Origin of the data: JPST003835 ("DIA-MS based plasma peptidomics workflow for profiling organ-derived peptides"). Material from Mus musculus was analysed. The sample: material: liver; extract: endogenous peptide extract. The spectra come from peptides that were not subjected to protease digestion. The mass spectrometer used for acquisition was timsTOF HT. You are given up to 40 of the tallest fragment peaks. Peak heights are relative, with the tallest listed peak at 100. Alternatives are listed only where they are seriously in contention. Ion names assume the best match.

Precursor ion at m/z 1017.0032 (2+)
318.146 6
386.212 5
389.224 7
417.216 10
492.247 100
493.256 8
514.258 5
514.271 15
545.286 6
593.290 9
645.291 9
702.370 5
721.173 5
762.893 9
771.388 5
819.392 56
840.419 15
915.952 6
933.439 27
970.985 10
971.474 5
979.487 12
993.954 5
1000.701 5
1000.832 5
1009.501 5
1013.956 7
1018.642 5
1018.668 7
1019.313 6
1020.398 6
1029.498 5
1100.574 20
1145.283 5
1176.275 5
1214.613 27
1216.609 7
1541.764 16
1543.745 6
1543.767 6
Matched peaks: 492.25 y5, 593.29 y6, 819.39 y8, 933.44 y9, 514.26 b4, 840.42 b7, 1100.57 b9, 1214.61 b10, 1541.76 b13, 771.39 b13(2+), 979.49 b17(2+), 1029.50 y10-NH3, 970.99 b17-NH3(2+), 318.15 internal-PGY, 417.22 internal-PGYV, 645.29 internal-PETPGY
Peptide candidates:
  [Acetyl]-SKQQPTQFINPETPGYVG | 0.90
PTMs: acetylation on the N-terminus
Molecular formula: C91H137N23O30
Calculated mass: 2031.9902 Da
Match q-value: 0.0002
Observed mass: 2031.992 Da
Residues the ladder does not order: S1-Q4, P5-Q7, F8-I9, P11-E12, P14-V17